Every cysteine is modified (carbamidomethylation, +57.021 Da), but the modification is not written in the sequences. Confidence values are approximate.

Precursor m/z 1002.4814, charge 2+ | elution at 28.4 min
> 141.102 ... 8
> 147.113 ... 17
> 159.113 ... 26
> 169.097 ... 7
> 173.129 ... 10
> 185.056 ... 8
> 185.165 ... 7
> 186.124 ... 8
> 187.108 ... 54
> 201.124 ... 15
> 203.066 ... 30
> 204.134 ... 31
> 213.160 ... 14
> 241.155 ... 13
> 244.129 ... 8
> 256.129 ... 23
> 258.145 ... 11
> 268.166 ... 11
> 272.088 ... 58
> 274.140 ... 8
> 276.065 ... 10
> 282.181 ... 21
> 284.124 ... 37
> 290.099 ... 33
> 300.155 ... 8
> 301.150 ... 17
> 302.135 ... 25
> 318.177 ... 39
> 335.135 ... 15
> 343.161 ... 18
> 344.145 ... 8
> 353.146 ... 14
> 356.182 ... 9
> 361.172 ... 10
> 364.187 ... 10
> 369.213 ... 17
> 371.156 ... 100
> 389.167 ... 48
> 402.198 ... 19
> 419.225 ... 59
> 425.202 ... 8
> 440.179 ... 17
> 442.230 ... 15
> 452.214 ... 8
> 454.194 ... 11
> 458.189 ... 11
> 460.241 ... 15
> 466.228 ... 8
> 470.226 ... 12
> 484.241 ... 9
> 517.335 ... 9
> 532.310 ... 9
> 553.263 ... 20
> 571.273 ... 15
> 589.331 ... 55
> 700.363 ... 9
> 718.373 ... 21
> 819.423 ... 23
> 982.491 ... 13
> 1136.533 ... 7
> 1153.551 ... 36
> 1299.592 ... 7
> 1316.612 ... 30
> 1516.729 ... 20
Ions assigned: 147.113 y1; 204.134 y2; 318.177 y3; 419.225 y4; 532.310 y5; 589.331 y6; 718.373 y7; 819.423 y8; 982.491 y9; 1153.551 y11; 1316.612 y12; 1516.729 y14; 187.108 b2; 302.135 b3; 389.167 b4; 186.124 y2-H2O; 301.150 y3-NH3; 402.198 y4-NH3; 700.363 y7-H2O; 1136.533 y11-NH3; 1299.592 y12-NH3; 169.097 b2-H2O; 284.124 b3-H2O; 371.156 b4-H2O; 470.226 b5-H2O; 159.113 a2; 274.140 a3; 361.172 a4; 173.129 internal SL-CO; 185.056 internal SD-H2O; 201.124 internal SL; 203.066 internal SD; 272.088 internal SDS-H2O; 290.099 internal SDS; 300.155 internal EGL; 335.135 internal YGN; 364.187 internal SLY
Suggested sequence: VSDSVSLYGNYTEGLTNGK - almost certain
Mods: none
Error: -0.1 ppm
Backbone bonds with an ion: 15 of 18
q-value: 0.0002
Stretches of unproven order: V1-S2, S6-L7, G9-N10

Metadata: The specimen is from Vibrio anguillarum. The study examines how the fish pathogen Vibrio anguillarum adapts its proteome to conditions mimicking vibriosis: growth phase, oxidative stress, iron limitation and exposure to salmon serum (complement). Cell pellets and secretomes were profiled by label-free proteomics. Cleaved with trypsin. The spectra come from Q Exactive, and fragmentation was by HCD.